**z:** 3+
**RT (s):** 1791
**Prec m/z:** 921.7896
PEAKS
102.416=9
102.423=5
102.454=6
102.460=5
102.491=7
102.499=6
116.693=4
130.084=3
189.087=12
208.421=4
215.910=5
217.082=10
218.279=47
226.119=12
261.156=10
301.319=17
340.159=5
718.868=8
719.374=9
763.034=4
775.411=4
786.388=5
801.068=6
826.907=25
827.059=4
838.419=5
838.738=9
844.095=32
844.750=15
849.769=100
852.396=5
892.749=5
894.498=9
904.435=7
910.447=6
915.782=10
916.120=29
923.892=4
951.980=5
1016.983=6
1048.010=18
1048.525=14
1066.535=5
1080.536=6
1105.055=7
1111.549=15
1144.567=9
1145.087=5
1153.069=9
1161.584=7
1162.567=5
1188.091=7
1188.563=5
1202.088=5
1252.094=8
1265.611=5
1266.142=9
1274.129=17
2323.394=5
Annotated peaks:
849.769  y24^3
916.120  p-NH3^3
826.907  b17^2
1048.010  y20^2
1274.129  y24^2
1111.549  y9
189.087  a2
217.082  b2
915.782  p-H2O^3
261.156  y2
1153.069  y22-NH3^2
1252.094  b24^2
1161.584  y22^2
1188.091  b23^2
1080.536  b21^2
1265.611  y24-NH3^2
340.159  internal PQN
951.980  b19^2
130.084  y1-NH3
Best candidate: SEPQNLGGAAGRSRGVDLHEQSQQNK
Match probability: 90%
PTMs: none; Elemental formula: C111H183N41O42; Mass error: +0.9 ppm; Protein match: Ras-related protein Rab-5B (Rab5b, P61021); Residues: 184-209; Observed mass: 2762.347 Da; Residues whose order the peaks leave open: S1-E2, P3-Q4, N5-L6, G7-D17, L18-H19, E20-Q21, S22-Q23, N25-K26

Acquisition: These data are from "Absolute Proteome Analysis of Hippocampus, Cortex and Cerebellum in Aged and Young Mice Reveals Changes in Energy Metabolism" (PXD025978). The sample was obtained from Mus musculus. Experimental condition: strain: C57BL/10J; extract: SDS lysate, MED FASP LysC and trypsin digest. Proteins were proteolysed with trypsin. Mass spectrometer Q Exactive HF, fragmentation HCD.